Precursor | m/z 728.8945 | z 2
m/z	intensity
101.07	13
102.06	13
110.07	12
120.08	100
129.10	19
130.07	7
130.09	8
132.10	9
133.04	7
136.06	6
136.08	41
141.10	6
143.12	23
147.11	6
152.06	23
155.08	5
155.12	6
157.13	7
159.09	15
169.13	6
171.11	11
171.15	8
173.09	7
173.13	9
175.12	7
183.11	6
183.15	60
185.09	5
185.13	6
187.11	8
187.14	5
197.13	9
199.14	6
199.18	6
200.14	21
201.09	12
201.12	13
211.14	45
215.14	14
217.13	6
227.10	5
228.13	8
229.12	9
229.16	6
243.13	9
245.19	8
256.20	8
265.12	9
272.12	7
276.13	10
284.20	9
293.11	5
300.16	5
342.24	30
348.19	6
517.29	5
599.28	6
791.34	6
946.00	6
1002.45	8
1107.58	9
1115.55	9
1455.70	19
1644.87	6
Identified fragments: imm. Q = 101.07, imm. E = 102.06, imm. F = 120.08, y(1) = 132.10, a(2) = 143.12, b(2) = 171.11, y(2) = 245.19, y(3) = 342.24, b(10) = 1115.55
Best candidate: AVFQANQENLPIL
Chance of being right: 80%
Alternative assignments: none in contention
Observed mass: 1455.774 Da

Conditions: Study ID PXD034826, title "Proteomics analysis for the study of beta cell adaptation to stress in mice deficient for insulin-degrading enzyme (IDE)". Biological source: Mus musculus. Conditions of this sample: strain: NOD; material: pancreatic islets. Digested with trypsin. The instrument used was timsTOF. Fragments with a clear isotope pattern were recalculated as singly charged ions.